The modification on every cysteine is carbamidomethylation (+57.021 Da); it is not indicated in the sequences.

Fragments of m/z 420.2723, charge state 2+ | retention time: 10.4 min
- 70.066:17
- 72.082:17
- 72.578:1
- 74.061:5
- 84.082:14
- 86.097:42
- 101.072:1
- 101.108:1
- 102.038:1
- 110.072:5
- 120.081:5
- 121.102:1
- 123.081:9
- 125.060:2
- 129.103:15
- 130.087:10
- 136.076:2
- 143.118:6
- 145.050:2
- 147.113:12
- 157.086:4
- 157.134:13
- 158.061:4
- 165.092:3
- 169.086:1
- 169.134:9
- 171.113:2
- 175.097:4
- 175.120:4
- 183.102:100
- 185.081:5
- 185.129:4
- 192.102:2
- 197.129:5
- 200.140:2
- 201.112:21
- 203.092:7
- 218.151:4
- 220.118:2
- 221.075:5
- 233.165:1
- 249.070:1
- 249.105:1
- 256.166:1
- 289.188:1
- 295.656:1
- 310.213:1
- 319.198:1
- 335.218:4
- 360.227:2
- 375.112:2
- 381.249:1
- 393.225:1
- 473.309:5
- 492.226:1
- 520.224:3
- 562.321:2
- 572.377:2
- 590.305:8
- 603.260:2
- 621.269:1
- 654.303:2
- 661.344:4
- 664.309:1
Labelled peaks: y1 at 147.113; y2 at 218.151; y3 at 289.188; y4 at 360.227; y5 at 473.309; y6 at 572.377; y7++ at 335.218; b2 at 171.113; y1-H2O at 129.103; y1-NH3 at 130.087; y2-H2O at 200.140; a2 at 143.118; int IAA at 256.166; int PVI at 310.213; int APVI at 381.249; immonium P at 70.066; immonium V at 72.082; immonium K-NH3 at 84.082; immonium L/I at 86.097; immonium K at 101.108
Ranked matches:
1) VAPVIAAAK, confident, 99%
Elemental formula: C39H70N10O10; Calculated mass: 838.5276 Da; Mass error: +2.9 ppm; Species: Nitrospira moscoviensis; Measured neutral mass: 838.530 Da

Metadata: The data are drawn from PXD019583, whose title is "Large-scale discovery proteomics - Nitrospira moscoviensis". Sample source (organism): Nitrospira moscoviensis. Recorded for this sample: strain: M-1; genome: NZ_CP011801.1; material: cells; medium: NOB mineral salts medium with nitrite; setting: membrane bioreactor, steady state; extract: membrane protein fraction (DDM solubilised). Proteolysis: trypsin. Note that the instrument was Q Exactive.